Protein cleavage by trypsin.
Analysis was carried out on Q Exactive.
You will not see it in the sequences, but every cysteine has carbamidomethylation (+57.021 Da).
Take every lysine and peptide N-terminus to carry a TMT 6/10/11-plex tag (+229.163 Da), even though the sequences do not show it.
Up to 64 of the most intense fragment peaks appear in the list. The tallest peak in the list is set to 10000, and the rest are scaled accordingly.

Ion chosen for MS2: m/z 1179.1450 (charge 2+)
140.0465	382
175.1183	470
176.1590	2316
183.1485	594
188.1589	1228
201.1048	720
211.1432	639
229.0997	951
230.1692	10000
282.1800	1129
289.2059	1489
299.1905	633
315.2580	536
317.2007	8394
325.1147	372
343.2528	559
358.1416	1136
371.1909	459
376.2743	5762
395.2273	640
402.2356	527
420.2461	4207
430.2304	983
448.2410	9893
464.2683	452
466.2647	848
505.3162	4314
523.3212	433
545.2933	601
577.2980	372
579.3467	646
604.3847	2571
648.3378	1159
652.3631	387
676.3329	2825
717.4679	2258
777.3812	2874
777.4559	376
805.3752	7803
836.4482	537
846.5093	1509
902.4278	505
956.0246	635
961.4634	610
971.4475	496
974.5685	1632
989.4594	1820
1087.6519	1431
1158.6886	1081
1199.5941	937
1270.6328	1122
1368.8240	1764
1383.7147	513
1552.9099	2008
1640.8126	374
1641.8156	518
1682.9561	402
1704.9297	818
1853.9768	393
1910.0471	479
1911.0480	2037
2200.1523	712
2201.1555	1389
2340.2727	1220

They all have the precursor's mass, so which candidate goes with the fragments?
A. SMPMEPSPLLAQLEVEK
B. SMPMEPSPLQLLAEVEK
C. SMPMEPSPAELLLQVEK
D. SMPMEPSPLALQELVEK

Answer: D, SMPMEPSPLALQELVEK.

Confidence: confident, 99%
Peaks accounted for: internal PL-CO at 183.1485; internal MP-CO at 201.1048; internal PL at 211.1432; internal MP at 229.0997; whole tag at 230.1692; internal PLA at 282.1800; a1 at 289.2059; b1 at 317.2007; internal PME at 358.1416; internal LQE at 371.1909; y1 at 376.2743; internal PSPL at 395.2273; a2 at 420.2461; b2-H2O at 430.2304; b2 at 448.2410; internal PSPLA at 466.2647; y2 at 505.3162; internal PLALQ at 523.3212; b3 at 545.2933; internal PSPLAL at 579.3467; y3 at 604.3847; a4 at 648.3378; internal PLALQE at 652.3631; b4 at 676.3329; y4 at 717.4679; a5 at 777.3812; b5 at 805.3752; y5 at 846.5093; b6 at 902.4278; a7 at 961.4634; b7-H2O at 971.4475; y6 at 974.5685; b7 at 989.4594; y7 at 1087.6519; y8 at 1158.6886; b9 at 1199.5941; b10 at 1270.6328; y10 at 1368.8240; b11 at 1383.7147; y12 at 1552.9099; b13 at 1640.8126; b13 M+1 at 1641.8156; y15 at 1910.0471